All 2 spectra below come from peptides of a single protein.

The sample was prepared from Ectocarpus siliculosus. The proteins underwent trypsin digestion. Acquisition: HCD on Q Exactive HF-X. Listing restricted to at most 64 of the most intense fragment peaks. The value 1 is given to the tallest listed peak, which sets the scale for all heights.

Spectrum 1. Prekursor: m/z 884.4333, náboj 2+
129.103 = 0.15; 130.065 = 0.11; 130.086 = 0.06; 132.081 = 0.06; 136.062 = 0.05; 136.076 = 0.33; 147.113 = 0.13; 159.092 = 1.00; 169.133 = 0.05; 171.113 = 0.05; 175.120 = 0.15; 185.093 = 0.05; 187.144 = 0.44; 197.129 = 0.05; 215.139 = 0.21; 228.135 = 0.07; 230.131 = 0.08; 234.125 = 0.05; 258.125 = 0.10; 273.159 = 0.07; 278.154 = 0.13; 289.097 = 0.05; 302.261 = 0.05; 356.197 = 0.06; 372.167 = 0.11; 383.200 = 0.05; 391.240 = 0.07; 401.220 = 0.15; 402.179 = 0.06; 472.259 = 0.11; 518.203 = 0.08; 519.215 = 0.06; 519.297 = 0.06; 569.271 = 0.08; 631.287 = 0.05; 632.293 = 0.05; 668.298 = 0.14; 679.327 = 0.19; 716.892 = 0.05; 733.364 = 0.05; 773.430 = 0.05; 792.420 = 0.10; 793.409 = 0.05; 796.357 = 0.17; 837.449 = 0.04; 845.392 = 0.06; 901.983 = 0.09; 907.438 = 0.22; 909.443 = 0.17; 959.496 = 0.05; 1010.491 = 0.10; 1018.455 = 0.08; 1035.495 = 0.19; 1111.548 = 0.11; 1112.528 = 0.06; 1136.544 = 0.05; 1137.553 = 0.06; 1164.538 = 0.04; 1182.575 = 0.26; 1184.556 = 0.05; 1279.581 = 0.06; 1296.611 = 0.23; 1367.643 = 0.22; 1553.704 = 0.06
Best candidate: TLWANFQDIC(cam)QLMK (99%)
Annotation: y1 at 147.113, y2 at 278.154, y3 at 391.240, y4 at 519.297, y5 at 679.327, y6 at 792.420, y7 at 907.438, y8 at 1035.495, y9 at 1182.575, y10 at 1296.611, y11 at 1367.643, y12 at 1553.704, b2 at 215.139, b3 at 401.220, b4 at 472.259, b6 at 733.364, y1-H2O at 129.103, y1-NH3 at 130.086, y8-NH3 at 1018.455, y9-H2O at 1164.538, y10-NH3 at 1279.581, b2-H2O at 197.129, b5-NH3 at 569.271, a2 at 187.144, internal WA-CO at 230.131, internal WA at 258.125, internal C(cam)Q at 289.097, internal WAN at 372.167, internal IC(cam)Q at 402.179, imm(W) at 159.092

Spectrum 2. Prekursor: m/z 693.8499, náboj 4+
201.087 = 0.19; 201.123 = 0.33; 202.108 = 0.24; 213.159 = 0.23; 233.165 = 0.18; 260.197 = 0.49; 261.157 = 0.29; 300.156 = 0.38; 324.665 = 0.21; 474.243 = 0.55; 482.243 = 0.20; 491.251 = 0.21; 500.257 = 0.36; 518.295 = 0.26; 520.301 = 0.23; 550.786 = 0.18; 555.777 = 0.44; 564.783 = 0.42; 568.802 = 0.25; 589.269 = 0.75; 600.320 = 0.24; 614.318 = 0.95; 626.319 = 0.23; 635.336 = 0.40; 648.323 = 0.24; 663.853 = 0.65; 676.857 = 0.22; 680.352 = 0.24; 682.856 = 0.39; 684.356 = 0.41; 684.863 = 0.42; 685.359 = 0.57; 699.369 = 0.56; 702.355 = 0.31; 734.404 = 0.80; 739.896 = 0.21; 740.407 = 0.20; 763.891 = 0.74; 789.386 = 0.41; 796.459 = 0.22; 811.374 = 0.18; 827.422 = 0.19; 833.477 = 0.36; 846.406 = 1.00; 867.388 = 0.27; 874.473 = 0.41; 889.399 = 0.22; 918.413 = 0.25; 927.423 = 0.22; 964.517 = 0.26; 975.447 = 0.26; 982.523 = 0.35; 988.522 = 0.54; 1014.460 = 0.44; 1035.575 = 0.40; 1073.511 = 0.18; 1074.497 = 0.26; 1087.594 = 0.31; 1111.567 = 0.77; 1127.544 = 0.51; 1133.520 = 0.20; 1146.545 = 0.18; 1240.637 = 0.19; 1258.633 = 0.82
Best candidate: RQPEHVFSFVVAELGTEGSIDGNQR (99%)
Annotation: y4 at 474.243, y5 at 589.269, y6 at 702.355, y7 at 789.386, y8 at 846.406, y9 at 975.447, y11 at 1133.520, b5 at 648.323, b5^2+ at 324.665, b8^2+ at 491.251, b9^2+ at 564.783, b10^2+ at 614.318, b11^2+ at 663.853, b12^2+ at 699.369, b13^2+ at 763.891, b8-H2O^2+ at 482.243, b9-H2O^2+ at 555.777, internal VAE at 300.156
Looks chimeric with: KFEADEFFILK (2+), giving y2 at 260.197, y6 at 796.459, b7 at 867.388, y8 at 982.523, b8 at 1014.460, y9 at 1111.567, b9 at 1127.544, y10 at 1258.633

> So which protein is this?
Eukaryotic initiation factor 2 beta subunit (EIF2beta, D7G233).

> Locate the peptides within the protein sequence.
TLWANFQDICQLMK (113-126), RQPEHVFSFVVAELGTEGSIDGNQR (127-151).

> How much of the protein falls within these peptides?
Coverage = 39/232 residues = 17%.